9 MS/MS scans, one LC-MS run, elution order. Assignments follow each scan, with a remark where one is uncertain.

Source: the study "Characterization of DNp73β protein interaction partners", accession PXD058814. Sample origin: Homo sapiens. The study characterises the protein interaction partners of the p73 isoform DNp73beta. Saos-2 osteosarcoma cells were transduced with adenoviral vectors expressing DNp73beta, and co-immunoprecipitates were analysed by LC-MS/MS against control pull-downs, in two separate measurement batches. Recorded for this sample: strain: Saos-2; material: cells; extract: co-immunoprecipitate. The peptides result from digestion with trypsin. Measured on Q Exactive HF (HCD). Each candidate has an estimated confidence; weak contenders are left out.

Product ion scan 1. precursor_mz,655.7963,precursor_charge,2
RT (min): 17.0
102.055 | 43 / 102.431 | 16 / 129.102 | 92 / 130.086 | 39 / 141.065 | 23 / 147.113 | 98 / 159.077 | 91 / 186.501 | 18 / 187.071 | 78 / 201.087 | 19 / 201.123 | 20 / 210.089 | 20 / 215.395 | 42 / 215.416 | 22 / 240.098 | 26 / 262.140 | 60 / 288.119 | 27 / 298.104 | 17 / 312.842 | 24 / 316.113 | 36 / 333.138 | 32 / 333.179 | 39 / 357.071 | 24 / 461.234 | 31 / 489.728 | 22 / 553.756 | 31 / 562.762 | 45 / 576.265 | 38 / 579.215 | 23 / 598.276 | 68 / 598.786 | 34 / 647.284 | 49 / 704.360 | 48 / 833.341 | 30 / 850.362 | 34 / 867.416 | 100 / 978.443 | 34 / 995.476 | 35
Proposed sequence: N(+0.98)AEQYKDQADK
Estimated probability: 99%
Calculated mass: 1309.5786 Da
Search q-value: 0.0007
Protein match: Myosin-9 (MYH9, P35579)
Residues the ladder does not order: none
Fragment assignments:
102.055 → imm E
129.102 → y1-H2O
130.086 → y1-NH3
147.113 → y1
159.077 → a2
187.071 → b2
201.087 → internal-AE
262.140 → y2
288.119 → a3
298.104 → b3-H2O
316.113 → b3
333.179 → y3
461.234 → y4
489.728 → y8-NH3(2+)
553.756 → y9-H2O(2+)
562.762 → y9(2+)
576.265 → y5
598.276 → y10(2+)
647.284 → parent-NH3(2+)
704.360 → y6
833.341 → b7-NH3
850.362 → b7
867.416 → y7
978.443 → y8-NH3
995.476 → y8

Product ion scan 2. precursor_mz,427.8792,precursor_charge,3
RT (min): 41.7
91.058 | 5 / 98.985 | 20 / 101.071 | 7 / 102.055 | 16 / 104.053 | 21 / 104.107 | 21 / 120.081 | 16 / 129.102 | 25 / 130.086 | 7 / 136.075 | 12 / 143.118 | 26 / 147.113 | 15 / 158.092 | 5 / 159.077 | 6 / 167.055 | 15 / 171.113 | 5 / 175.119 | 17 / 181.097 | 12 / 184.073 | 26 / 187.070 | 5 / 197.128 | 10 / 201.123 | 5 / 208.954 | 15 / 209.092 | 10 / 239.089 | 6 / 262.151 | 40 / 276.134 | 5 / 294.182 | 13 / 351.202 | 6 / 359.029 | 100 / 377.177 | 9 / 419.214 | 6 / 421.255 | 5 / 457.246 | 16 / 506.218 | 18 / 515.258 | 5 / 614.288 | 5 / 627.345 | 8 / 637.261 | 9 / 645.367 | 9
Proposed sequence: KQFQLMEN(+0.98)SR
Estimated probability: 99%
Calculated mass: 1280.6183 Da
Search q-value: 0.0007
Protein match: PALM2-AKAP2 fusion protein (PALM2AKAP2, Q9Y2D5)
Residues the ladder does not order: K1-L5
Fragment assignments:
101.071 → imm Q
102.055 → imm E
104.053 → imm M
120.081 → imm F
158.092 → y1-NH3
175.119 → y1
262.151 → y2
377.177 → y3
506.218 → y4
515.258 → b4-NH3
637.261 → y5
645.367 → b5

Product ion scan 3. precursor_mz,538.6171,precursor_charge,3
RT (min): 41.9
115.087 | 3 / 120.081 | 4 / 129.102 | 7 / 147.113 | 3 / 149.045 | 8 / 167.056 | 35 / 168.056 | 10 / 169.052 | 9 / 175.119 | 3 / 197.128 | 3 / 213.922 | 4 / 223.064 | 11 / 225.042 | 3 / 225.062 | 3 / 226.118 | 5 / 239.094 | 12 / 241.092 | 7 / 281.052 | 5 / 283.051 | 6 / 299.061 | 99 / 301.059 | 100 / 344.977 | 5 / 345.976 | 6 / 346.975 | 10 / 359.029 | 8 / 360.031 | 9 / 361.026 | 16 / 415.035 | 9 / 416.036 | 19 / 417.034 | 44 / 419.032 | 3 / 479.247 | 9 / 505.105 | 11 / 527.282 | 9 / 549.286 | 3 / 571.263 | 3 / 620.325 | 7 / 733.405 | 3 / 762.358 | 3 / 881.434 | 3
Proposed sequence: KPN(+0.98)SVPQELAATTEK
Estimated probability: 65%
Runners-up: other (prob. 35%)
Fragment assignments:
129.102 → y1-H2O
147.113 → y1
527.282 → b5
549.286 → y5
620.325 → y6
733.405 → y7
881.434 → b8

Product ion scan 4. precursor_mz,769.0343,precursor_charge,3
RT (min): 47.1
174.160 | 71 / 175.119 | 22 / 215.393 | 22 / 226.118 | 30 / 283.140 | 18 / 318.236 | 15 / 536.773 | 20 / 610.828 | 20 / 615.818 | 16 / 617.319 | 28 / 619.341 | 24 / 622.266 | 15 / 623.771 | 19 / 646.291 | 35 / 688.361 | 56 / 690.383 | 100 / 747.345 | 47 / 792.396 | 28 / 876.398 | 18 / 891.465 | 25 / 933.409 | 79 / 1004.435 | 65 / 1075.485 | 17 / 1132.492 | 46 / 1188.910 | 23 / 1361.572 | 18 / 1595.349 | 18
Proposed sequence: TGPP(+15.99)GPP(+15.99)GVVGPQGAAGETGPMGER
Estimated probability: 30%
Runners-up: other (prob. 70%)
Fragment assignments:
175.119 → y1
226.118 → internal-PQ
283.140 → internal-GPQ
622.266 → y13-NH3(2+)
646.291 → y6
747.345 → y7
792.396 → b9
876.398 → y8
891.465 → b10
933.409 → y9
1004.435 → y10
1075.485 → y11
1132.492 → y12

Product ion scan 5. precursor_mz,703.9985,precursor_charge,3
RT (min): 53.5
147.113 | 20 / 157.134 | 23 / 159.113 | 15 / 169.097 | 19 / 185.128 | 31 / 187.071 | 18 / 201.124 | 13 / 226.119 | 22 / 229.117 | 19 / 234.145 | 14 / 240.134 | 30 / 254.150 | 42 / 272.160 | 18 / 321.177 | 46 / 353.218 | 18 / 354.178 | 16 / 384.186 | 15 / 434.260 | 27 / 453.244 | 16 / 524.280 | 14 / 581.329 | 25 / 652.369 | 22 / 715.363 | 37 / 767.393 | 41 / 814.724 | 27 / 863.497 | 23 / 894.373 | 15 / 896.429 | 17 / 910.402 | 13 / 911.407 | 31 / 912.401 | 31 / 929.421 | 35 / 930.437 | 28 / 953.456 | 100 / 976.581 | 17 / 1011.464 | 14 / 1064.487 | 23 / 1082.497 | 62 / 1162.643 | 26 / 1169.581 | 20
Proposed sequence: QKELEN(+0.98)GEVEGEDAFLSSK
Estimated probability: 98%
Calculated mass: 2108.9750 Da
Protein match: Leucine zipper protein 1 (LUZP1, Q86V48)
Residues the ladder does not order: Q1-E8
Fragment assignments:
147.113 → y1
187.071 → internal-GE
201.124 → internal-LS
229.117 → internal-EV
234.145 → y2
240.134 → b2-NH3
321.177 → y3
434.260 → y4
581.329 → y5
652.369 → y6
767.393 → y7
896.429 → y8
911.407 → b8-H2O
912.401 → b8-NH3
929.421 → b8
953.456 → y9
1011.464 → b9-NH3
1064.487 → y10-H2O
1082.497 → y10

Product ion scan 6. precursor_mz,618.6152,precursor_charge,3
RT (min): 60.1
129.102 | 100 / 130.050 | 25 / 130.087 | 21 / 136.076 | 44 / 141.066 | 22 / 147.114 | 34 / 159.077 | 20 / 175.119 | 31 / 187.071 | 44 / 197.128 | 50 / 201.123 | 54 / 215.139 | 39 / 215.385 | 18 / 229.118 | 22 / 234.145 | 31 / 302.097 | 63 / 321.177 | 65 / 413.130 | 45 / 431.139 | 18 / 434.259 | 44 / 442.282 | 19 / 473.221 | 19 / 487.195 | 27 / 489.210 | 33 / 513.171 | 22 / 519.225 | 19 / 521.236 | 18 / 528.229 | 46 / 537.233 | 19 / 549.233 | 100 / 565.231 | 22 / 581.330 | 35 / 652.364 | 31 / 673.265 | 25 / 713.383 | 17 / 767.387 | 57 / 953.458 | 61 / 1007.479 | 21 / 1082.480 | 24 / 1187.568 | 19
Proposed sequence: ELEN(+0.98)GEVEGEDAFLSSK
Estimated probability: 90%
Calculated mass: 1852.8214 Da
Protein match: Leucine zipper protein 1 (LUZP1, Q86V48)
Residues the ladder does not order: E1-N4, G5-E6, G9-E10
Fragment assignments:
129.102 → y1-H2O
130.087 → y1-NH3
147.114 → y1
215.139 → a2
234.145 → y2
302.097 → internal-EN(+0.98)G
321.177 → y3
431.139 → internal-EN(+0.98)GE
434.259 → y4
487.195 → b4
581.330 → y5
652.364 → y6
673.265 → b6
767.387 → y7
953.458 → y9
1082.480 → y10

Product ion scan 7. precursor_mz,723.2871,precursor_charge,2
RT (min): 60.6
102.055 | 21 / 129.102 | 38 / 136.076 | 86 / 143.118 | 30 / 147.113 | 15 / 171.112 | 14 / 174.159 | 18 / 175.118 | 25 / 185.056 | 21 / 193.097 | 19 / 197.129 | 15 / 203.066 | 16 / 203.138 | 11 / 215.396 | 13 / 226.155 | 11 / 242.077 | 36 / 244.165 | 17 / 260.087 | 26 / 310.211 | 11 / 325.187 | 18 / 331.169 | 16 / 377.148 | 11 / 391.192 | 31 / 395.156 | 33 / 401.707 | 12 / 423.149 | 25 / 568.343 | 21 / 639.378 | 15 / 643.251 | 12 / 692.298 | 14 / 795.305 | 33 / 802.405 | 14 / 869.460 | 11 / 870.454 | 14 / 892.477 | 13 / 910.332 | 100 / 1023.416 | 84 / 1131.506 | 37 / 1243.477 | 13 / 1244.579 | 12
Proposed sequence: DSGYIDCWDSER
Estimated probability: 99%
Calculated mass: 1444.5565 Da
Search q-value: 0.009
Protein match: LIM and calponin homology domains-containing protein 1 (LIMCH1, Q9UPQ0)
Residues the ladder does not order: D1-S2, W8-D9, S10-E11
Fragment assignments:
102.055 → imm E
136.076 → imm Y
175.118 → y1
185.056 → b2-H2O
203.066 → b2
242.077 → b3-H2O
260.087 → b3
391.192 → y3
395.156 → a4
423.149 → b4
692.298 → y5
795.305 → y6
910.332 → y7
1023.416 → y8

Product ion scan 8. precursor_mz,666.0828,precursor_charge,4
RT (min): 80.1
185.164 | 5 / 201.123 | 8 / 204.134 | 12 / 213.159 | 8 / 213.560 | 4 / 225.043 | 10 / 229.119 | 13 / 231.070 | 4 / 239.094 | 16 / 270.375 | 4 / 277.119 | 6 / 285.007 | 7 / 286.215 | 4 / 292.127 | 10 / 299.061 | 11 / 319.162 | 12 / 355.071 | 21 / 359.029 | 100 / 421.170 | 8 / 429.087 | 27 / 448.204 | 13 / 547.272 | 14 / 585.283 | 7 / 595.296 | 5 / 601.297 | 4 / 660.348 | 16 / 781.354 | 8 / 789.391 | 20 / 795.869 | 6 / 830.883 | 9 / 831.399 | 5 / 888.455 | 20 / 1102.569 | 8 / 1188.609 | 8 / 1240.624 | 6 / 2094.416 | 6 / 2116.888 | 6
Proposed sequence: SGFEPASLKEEVGEEAIVELVEN(+0.98)GK
Estimated probability: 90%
Calculated mass: 2660.3069 Da
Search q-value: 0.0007
Protein match: Myosin-9 (MYH9, P35579)
Residues the ladder does not order: S1-F3, P5-L8, K9-A16, V18-E19, G24-K25
Fragment assignments:
204.134 → y2
292.127 → b3
319.162 → y3
421.170 → b4
448.204 → y4
547.272 → y5
660.348 → y6
789.391 → b8
830.883 → b16(2+)
888.455 → y8

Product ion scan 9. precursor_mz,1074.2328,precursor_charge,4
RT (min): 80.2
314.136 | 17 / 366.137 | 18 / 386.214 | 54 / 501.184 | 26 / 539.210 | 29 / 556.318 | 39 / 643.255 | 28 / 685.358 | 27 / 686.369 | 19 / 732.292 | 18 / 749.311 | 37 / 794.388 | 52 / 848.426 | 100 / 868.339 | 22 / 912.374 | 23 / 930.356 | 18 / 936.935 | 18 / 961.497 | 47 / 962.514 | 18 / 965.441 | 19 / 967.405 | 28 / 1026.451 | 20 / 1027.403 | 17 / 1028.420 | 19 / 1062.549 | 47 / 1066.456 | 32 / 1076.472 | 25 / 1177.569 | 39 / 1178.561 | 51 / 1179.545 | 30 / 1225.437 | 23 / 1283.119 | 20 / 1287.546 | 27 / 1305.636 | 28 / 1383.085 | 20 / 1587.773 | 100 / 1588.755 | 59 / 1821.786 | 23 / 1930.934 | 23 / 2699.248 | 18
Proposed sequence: NLDENYYDPYYDPTSSPSEIGPGMPANQDTIYEGIGGPR isolated at M+1
Estimated probability: 90%
Calculated mass: 4291.8804 Da
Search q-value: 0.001
Protein match: Collagen alpha-1(V) chain (COL5A1, P20908)
Residues the ladder does not order: N1-Y6, P9-S16, P17-I20, P22-M24, P25-N27, G34-I35, G36-R39
Fragment assignments:
314.136 → internal-DPT
386.214 → y4
539.210 → internal-YYDP
556.318 → y6
685.358 → y7
732.292 → b6-NH3
749.311 → b6
794.388 → y15(2+)
848.426 → y8
912.374 → b7
936.935 → y18(2+)
961.497 → y9
965.441 → y19(2+)
1027.403 → b8
1062.549 → y10
1177.569 → y11
1178.561 → y23(2+)
1305.636 → y12
1587.773 → y15